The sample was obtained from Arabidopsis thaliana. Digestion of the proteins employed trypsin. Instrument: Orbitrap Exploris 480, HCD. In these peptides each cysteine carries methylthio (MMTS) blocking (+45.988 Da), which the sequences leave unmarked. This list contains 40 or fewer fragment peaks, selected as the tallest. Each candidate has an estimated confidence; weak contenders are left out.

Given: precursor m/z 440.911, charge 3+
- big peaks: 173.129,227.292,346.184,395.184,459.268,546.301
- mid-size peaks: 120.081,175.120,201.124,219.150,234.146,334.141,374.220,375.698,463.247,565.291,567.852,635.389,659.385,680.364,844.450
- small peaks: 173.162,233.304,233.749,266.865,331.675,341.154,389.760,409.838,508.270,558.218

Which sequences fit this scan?
- AWHIGPLSLGNR | confident, 99%

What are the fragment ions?
173.129 (internal LS-CO) | 175.120 (y1+) | 201.124 (internal LS) | 331.675 (b6++) | 346.184 (y3+) | 395.184 (b3+) | 459.268 (y4+) | 508.270 (b4+) | 546.301 (y5+) | 565.291 (b5+) | 659.385 (y6+) | 844.450 (b8-H2O+)

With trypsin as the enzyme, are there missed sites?
No missed sites.